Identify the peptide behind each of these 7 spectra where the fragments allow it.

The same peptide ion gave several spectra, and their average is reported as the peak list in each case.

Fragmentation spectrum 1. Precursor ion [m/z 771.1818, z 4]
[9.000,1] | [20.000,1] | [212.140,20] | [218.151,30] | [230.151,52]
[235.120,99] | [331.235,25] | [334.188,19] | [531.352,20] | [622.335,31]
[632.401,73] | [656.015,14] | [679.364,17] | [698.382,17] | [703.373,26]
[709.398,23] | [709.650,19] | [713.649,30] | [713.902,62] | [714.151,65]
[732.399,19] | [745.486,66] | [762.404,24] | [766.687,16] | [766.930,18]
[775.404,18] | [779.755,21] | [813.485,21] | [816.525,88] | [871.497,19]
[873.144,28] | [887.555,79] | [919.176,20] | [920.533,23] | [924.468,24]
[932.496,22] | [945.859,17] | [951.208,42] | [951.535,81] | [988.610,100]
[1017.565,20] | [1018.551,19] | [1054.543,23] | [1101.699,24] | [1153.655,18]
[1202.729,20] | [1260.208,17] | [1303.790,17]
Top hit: TKPHVN[Deamidated]VGTIGHVDHGKTTLTAAITTVLAK
Probability: 99%
Modifications: deamidation on N6
Chemical formula: C136H229N39O42
Order taken from the database: T1-K2, H4-V5, N6-I10, G11-H12, V13-D14, H15-K17, T26-V27, A29-K30
Labelled peaks: 988.610 is y_10, 235.120 is internal PH, 816.525 is y_8, 951.535 is y_28^3, 887.555 is y_9, 632.401 is y_6, 745.486 is y_7, 714.151 is y_28^4 iso1, 713.902 is y_28^4, 230.151 is b_2, 218.151 is y_2, 331.235 is y_3, 1101.699 is y_11, 920.533 is y_18^2, 779.755 is b_23^3, 813.485 is y_16^2, 1017.565 is y_20^2, 531.352 is y_5, 1202.729 is y_12, 212.140 is b_2-H2O, 919.176 is y_27^3, 334.188 is internal PHV, 732.399 is b_21^3, 766.930 is prec-NH3^4, 1260.208 is y_25^2, 1303.790 is y_13, 766.687 is prec-H2O^4

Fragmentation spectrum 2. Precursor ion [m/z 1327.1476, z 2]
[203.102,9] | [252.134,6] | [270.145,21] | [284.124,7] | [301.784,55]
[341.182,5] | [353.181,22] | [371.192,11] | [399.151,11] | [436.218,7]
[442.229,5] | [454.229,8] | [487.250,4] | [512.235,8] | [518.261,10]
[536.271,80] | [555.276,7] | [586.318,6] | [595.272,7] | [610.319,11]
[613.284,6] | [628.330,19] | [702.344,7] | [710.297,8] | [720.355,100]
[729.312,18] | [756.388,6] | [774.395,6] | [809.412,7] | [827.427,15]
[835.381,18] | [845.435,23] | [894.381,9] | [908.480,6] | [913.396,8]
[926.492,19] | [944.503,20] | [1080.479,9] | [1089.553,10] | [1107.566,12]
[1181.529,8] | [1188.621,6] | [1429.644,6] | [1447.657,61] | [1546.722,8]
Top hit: TGSITSVQAVYVPADDLTDPSPATTF
Probability: 90%
Modifications: none
Chemical formula: C117H181N27O43
Protein match: ATP synthase subunit beta (atpD, P0ABB4)
Organism: Escherichia coli
Order taken from the database: T1-Q8, P13-T18, P20-S21, P22-F26
Labelled peaks: 720.355 is y_7, 536.271 is y_5, 1447.657 is y_14, 845.435 is b_9, 353.181 is internal PSPA, 270.145 is internal PAT, 944.503 is b_10, 926.492 is b_10-H2O, 628.330 is b_7-H2O, 835.381 is y_8, 827.427 is b_9-H2O, 1107.566 is b_11, 399.151 is internal PADD, 371.192 is internal PATT, 518.261 is y_5-H2O, 1089.553 is b_11-H2O, 203.102 is internal TT, 512.235 is internal PADDL, 1546.722 is y_15, 454.229 is internal PSPAT, 284.124 is internal PAD, 555.276 is internal PSPATT, 702.344 is y_7-H2O, 613.284 is internal PADDLT, 1188.621 is b_12-H2O, 1429.644 is y_14-H2O, 756.388 is b_8-H2O, 252.134 is internal PAT-H2O, 774.395 is b_8, 341.182 is b_4-H2O, 442.229 is b_5-H2O

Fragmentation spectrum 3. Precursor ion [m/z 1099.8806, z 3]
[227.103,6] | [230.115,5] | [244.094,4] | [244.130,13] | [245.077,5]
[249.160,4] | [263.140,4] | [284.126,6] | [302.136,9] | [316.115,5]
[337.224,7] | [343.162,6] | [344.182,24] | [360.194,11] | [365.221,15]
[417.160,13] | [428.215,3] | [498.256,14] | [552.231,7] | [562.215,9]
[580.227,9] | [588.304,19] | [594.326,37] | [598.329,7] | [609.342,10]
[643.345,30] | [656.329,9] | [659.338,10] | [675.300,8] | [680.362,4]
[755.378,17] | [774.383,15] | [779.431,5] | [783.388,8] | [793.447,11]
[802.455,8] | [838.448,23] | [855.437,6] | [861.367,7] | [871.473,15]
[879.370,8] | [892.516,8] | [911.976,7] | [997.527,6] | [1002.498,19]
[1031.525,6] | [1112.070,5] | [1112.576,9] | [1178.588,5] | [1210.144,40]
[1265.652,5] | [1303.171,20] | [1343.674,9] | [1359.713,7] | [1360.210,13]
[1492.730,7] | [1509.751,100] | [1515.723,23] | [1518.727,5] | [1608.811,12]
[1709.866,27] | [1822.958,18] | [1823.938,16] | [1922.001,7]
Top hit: TAEDYLGEPVTEAVITVPAYFNDAQRQATK
Probability: 90%
Modifications: none
Chemical formula: C146H225N37O50
Protein match: Chaperone protein DnaK (dnaK, P0A6Y8)
Organism: Escherichia coli
Order taken from the database: T1-E3, G7-E8, P9-V10, T11-V14, P18-Y20, N22-D23, A24-K30
Labelled peaks: 1509.751 is y_13, 1210.144 is y_22^2, 1709.866 is y_15, 1303.171 is y_24^2, 1822.958 is y_16, 755.378 is y_13^2, 1823.938 is y_16 iso1, 498.256 is internal PVTEA, 1360.210 is y_25^2 iso1, 417.160 is b_4, 1608.811 is y_14, 1112.576 is y_20^2 iso1, 580.227 is b_5, 302.136 is b_3, 562.215 is b_5-H2O, 879.370 is b_8, 802.455 is y_7, 675.300 is b_6-H2O, 1492.730 is y_13-NH3, 552.231 is a_5, 861.367 is b_8-H2O, 1359.713 is y_25^2, 911.976 is y_16^2, 284.126 is b_3-H2O, 1031.525 is y_9, 855.437 is y_15^2, 227.103 is internal EP, 1112.070 is y_20^2, 316.115 is internal AED, 1178.588 is y_10, 1265.652 is y_23-H2O^2, 245.077 is internal ED

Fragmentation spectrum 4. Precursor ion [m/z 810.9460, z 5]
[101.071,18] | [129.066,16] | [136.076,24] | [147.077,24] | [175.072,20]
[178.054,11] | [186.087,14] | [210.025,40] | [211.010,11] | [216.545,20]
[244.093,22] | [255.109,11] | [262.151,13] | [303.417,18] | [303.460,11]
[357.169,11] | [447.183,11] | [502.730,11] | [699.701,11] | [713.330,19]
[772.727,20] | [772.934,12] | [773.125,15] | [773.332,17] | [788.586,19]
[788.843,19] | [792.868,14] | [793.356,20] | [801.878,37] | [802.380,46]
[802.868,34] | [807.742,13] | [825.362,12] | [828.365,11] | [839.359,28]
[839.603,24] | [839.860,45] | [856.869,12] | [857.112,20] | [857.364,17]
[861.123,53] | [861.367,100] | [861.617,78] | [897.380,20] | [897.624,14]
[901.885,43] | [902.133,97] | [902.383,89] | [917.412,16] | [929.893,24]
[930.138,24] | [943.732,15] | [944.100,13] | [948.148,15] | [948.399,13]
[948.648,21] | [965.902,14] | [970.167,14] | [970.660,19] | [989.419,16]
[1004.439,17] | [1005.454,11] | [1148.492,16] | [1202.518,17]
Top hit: SSSGQYSGFGQHGSGSGQSSGFGQHGTGSGQYSGFGQHESR
Probability: 60%
Lower-ranked matches: another sequence or form (prob. 40%)
Labelled peaks: 147.077 is a_2, 136.076 is imm. Y, 244.093 is b_3-H2O, 175.072 is b_2, 713.330 is y_6, 101.071 is imm. Q, 917.412 is y_8, 262.151 is y_2, 828.365 is y_24^3, 502.730 is y_9^2, 447.183 is b_5, 357.169 is y_6^2

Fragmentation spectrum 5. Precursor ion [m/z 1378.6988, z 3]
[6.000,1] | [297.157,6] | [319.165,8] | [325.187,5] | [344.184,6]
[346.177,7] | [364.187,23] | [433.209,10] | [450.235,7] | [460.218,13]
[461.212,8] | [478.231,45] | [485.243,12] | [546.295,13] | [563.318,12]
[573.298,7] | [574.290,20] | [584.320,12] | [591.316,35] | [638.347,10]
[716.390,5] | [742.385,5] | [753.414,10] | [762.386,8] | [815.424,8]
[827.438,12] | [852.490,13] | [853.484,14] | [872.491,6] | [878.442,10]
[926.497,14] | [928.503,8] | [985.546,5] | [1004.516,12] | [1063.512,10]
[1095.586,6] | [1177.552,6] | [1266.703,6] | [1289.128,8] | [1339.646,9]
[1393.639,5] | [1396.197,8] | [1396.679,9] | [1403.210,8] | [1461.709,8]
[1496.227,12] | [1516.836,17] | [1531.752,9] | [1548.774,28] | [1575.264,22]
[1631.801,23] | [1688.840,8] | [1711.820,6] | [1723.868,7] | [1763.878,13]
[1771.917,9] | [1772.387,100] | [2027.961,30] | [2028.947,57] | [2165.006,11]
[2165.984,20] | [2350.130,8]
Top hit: SYLNIPAIISAAEITGAVAIHPGYGFLSEN[Deamidated]ANFAEQVER
Probability: 85%
Lower-ranked matches: another sequence or form (prob. 15%)
Modifications: deamidation on N30
Chemical formula: C187H285N47O59
Protein match: Biotin carboxylase (accC, P24182)
Organism: Escherichia coli
Order taken from the database: S1-L3, A7-I8, A12-E13, G16-V18, A19-I20, P22-Y24, G25-N30, A31-N32, F33-R39
Labelled peaks: 1772.387 is y_34^2, 2028.947 is y_18, 478.231 is b_4, 591.316 is b_5, 364.187 is b_3, 1631.801 is y_31^2, 1575.264 is y_30^2, 574.290 is b_5-NH3, 2165.984 is y_19, 1763.878 is y_34-NH3^2, 460.218 is b_4-H2O, 563.318 is a_5, 1496.227 is y_28^2, 878.442 is y_7, 1063.512 is y_9, 1396.679 is y_26^2 iso1, 1531.752 is y_29^2, 1339.646 is y_25^2, 1289.128 is y_24^2, 2350.130 is y_21, 1396.197 is y_26^2, 461.212 is b_4-NH3, 346.177 is b_3-H2O, 573.298 is b_5-H2O, 1723.868 is y_33^2, 450.235 is a_4, 1711.820 is y_15, 344.184 is internal EIT, 872.491 is b_8, 325.187 is internal NIP, 742.385 is b_7-NH3

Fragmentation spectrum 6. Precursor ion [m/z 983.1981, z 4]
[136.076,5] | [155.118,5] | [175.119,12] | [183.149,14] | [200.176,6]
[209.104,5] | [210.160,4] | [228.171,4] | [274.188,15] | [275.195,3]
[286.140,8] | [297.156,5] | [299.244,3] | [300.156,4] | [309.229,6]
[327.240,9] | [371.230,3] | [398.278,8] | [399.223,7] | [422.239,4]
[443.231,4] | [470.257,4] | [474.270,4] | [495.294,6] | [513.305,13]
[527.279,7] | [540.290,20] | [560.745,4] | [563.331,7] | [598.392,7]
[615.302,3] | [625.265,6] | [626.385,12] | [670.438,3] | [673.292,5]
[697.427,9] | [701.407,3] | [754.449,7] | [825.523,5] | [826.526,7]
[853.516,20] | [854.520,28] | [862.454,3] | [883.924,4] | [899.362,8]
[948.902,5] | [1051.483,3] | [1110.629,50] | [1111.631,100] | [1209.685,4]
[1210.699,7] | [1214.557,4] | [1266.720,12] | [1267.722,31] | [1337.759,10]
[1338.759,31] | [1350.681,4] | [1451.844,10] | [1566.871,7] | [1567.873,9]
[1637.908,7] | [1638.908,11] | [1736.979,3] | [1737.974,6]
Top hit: TREGNDFYHEMTDSNVIDKVSLVYGQM[Oxidation]N[Deamidated]EPPGNR
Probability: 85%
Lower-ranked matches: another sequence or form (prob. 15%)
Modifications: oxidation on M27 and deamidation on N28
Chemical formula: C166H253N47O60S2
Protein match: ATP synthase subunit beta (atpD, P0ABB4)
Organism: Escherichia coli
Order taken from the database: T1-D6, F7-H9, M11-N15, I17-E29, P30-N33
Labelled peaks: 540.290 is y_5, 175.119 is y_1, 899.362 is b_15^2, 625.265 is b_10^2, 948.902 is b_16^2, 673.292 is b_6, 136.076 is imm. Y, 560.745 is b_9^2

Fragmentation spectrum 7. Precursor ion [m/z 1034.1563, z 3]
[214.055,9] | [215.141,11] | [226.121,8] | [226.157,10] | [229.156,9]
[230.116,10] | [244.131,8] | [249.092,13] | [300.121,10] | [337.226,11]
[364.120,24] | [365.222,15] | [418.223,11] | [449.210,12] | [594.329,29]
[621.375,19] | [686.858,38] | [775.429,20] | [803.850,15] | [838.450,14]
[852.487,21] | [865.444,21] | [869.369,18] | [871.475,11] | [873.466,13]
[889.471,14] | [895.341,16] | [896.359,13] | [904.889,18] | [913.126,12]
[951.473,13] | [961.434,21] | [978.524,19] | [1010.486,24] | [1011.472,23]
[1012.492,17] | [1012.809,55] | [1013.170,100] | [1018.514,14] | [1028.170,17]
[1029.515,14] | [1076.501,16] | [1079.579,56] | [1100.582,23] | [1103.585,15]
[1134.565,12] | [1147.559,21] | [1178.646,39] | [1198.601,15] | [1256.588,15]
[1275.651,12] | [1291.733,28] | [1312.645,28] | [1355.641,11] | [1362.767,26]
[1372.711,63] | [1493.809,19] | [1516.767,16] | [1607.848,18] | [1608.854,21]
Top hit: TM[Oxidation]DIGGDKELPYMNFPKEENPFLGWR
Probability: 90%
Modifications: oxidation on M2
Chemical formula: C140H206N34O42S2
Protein match: Phosphoenolpyruvate-protein phosphotransferase (ptsI, P08839)
Organism: Escherichia coli
Order taken from the database: T1-M2, G5-L10, P11-F15, P21-L23, G24-R26
Labelled peaks: 1372.711 is y_11, 686.858 is y_11^2, 1312.645 is y_22^2, 364.120 is b_3, 1147.559 is y_9, 775.429 is y_6, 1012.492 is b_10-CH4SO, 1076.501 is b_10, 1018.514 is y_8, 889.471 is y_7, 951.473 is y_24^3, 249.092 is b_2, 1275.651 is y_10, 913.126 is y_23^3, 418.223 is y_3, 300.121 is b_3-CH4SO

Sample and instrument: The sample originates from Escherichia coli. Fragment ions were generated by HCD.